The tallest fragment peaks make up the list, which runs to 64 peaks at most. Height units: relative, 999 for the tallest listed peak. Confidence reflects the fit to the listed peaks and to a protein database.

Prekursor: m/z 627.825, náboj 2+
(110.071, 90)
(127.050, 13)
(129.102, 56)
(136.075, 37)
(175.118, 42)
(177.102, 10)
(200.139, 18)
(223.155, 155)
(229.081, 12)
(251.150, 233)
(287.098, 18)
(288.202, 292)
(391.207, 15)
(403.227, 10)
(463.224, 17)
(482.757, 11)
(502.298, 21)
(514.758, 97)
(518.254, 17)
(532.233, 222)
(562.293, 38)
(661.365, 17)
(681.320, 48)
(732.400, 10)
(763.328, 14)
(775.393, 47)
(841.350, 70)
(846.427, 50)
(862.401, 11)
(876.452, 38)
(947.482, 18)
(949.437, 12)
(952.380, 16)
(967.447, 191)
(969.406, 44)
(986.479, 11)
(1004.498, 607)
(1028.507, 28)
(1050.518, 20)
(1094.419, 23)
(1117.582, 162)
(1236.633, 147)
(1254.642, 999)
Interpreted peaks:
110.071: imm H
175.118: y1
223.155: a2
251.150: b2
288.202: y2
391.207: b4-H2O
403.227: y3
502.298: y4
775.393: y7
846.427: y8
947.482: y9
949.437: b10-H2O
967.447: b10
986.479: y10-H2O
1004.498: y10
1117.582: y11
1254.642: p
ID: HLGTAGTDVDLR - 99%
Monoisotopic mass: 1253.6364 Da | Matched intensity: 74% | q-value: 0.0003 | Source protein: FH1/FH2 domain-containing protein 1 (FHOD1, Q9Y613) | Precursor neutral mass: 1253.635 Da

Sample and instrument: Source organism: Homo sapiens. Sample conditions: strain: Jurkat T cells with Raji B cells; material: cell lysate; extract: Strep-Tactin affinity purification of PD-1 complexes. Cleavage enzyme: trypsin. The mass spectrometer used for acquisition was Orbitrap Fusion Lumos. Fragment m/z values are singly charged equivalents where a charge could be assigned, and as recorded otherwise.